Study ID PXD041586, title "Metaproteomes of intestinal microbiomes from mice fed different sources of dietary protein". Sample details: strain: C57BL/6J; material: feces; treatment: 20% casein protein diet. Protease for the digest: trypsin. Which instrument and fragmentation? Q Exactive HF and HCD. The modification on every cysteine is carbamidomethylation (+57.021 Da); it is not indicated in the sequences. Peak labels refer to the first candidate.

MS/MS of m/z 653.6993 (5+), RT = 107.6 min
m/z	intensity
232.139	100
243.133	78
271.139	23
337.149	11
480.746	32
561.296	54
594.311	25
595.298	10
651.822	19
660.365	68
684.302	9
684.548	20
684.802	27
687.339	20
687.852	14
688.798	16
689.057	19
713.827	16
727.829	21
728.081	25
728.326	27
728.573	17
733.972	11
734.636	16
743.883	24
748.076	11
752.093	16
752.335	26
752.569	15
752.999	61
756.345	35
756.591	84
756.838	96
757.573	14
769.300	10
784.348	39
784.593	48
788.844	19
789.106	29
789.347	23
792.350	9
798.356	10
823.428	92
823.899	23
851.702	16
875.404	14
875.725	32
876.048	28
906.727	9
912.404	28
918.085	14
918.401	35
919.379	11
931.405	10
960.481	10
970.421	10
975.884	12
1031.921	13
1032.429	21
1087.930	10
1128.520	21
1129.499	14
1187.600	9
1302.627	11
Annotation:
232.139: y2 +GR
561.296: y5 +TLD
660.365: y6 +V
823.428: y7 +Y
960.481: y8 +H
480.746: y8 2+
1187.600: y11 +GGL
594.311: y11 2+
1302.627: y12 +N[Deamidated]
651.822: y12 2+
687.339: y13 2+ +A
743.883: y14 2+ +L
823.899: y15 2+ +C
595.298: y16 3+ +H
1128.520: y21 2+
798.356: y22 3+ +H
851.702: y23 3+ +C
875.404: y24 3+ +A
918.085: y25 3+ +Q
243.133: b2 +IE
1087.930: b21-NH3 2+
271.139: int NGV
First choice: IENGVQACHPTGCGHCLAN[Deamidated]GGLHYVTLDGR
Match confidence: 0.99
Modified residues: deamidation on N19
Elemental formula: C135H210N44O45S3
Error: -1.8 ppm
Bonds covered: 17 of 29
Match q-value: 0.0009
Source protein: Mucin-2 (Fcgbp, E9Q9C6)
Protein positions: 2019-2048
Order not shown by the fragments: I1-E2, N3-V5, P10-G14, G20-L22, T26-D28, G29-R30